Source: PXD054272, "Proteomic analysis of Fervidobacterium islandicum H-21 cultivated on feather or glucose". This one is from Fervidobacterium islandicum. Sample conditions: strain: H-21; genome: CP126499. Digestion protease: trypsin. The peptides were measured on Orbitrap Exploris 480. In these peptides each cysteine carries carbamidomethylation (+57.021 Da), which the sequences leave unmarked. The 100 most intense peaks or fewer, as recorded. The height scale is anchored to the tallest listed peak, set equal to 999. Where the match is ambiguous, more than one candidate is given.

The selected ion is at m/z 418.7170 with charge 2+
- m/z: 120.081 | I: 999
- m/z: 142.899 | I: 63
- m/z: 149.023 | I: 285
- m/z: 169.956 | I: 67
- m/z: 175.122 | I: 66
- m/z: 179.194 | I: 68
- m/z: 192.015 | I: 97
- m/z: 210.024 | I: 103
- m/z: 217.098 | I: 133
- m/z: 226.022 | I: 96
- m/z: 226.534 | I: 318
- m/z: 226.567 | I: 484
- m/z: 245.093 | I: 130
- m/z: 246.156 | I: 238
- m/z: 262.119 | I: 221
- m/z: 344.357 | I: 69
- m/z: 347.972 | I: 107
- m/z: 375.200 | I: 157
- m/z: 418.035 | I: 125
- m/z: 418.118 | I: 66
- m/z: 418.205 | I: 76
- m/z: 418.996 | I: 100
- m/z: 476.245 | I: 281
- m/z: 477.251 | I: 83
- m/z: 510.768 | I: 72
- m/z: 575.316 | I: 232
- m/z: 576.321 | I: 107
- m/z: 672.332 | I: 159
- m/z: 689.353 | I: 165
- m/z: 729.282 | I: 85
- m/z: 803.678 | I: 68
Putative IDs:
1. FNVTEAR: 99%
Modified residues: none | Elemental formula: C36H57N11O12 | Bond coverage: 6 of 6 | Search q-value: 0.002 | Taxon: Fervidobacterium islandicum | Precursor neutral mass: 835.419 Da | Order not fixed by the main ion series: none
What each peak is: 120.08 immonium F, 175.12 y(1), 245.09 b(2)-17, 246.16 y(2), 262.12 b(2), 375.20 y(3), 476.25 y(4), 477.25 y(4) M+1, 575.32 y(5), 576.32 y(5) M+1, 672.33 y(6)-17, 689.35 y(6)